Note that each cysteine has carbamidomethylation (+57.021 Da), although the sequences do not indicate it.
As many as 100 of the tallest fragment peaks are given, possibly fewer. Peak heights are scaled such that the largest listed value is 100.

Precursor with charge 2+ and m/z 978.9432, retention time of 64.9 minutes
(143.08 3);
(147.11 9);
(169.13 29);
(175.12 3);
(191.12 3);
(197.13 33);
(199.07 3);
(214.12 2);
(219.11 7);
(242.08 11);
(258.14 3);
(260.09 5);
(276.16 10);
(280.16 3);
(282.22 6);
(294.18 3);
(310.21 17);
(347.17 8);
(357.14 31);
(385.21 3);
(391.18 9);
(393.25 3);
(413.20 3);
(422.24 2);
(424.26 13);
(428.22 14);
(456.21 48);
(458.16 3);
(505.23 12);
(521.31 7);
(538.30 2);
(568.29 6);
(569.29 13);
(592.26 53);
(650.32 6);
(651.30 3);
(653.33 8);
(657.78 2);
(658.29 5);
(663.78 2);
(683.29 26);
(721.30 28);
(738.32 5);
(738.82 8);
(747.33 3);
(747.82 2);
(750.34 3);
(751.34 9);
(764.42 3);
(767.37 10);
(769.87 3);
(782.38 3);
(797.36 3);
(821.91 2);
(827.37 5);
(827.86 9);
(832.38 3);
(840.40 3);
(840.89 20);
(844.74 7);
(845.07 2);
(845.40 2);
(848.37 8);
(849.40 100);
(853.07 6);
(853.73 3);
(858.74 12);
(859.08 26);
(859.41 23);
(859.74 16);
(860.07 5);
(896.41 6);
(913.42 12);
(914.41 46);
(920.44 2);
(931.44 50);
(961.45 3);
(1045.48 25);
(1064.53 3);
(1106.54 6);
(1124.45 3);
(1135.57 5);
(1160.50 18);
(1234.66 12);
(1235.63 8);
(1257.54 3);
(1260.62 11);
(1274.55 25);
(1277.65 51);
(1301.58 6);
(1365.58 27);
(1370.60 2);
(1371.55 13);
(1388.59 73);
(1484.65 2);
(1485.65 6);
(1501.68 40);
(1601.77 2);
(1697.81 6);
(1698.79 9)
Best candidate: (+43.01)-SEPVINNDNPLESNDEK (prob. 0.99)
Elemental formula: C79H125N23O35
Calculated mass: 1955.8708 Da
Precursor error: +0.5 ppm
Intensity explained: 63%
Backbone bonds with an ion: 14 of 16
Species: Homo sapiens
Neutral mass: 1955.872 Da
Order not shown by the fragments: S1-E2, P10-L11
Ion assignments: 147.11 -> y1, 169.13 -> internal-PV-28, 197.13 -> internal-PV, 242.08 -> b2-18, 258.14 -> y2-18, 260.09 -> b2, 276.16 -> y2, 310.21 -> internal-PVI, 357.14 -> b3, 391.18 -> y3, 424.26 -> internal-PVIN, 428.22 -> a4, 456.21 -> b4, 458.16 -> internal-NNDN, 505.23 -> y4, 538.30 -> internal-PVINN, 569.29 -> b5, 592.26 -> y5, 653.33 -> internal-PVINND, 721.30 -> y6, 751.34 -> y13^2+, 840.40 -> y15-18^2+, 840.89 -> y15-17^2+, 849.40 -> y15^2+, 914.41 -> y8-17, 931.44 -> y8, 1045.48 -> y9, 1160.50 -> y10, 1274.55 -> y11, 1371.55 -> y12-17, 1388.59 -> y12, 1484.65 -> y13-17, 1501.68 -> y13

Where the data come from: The sample was prepared from Homo sapiens. Experimental condition: strain: U2OS; treatment: hydroxyurea; time: 24 h; extract: His10-SUMO-2 conjugate purification (denaturing). Proteins were digested with trypsin. Method used for fragmentation: HCD.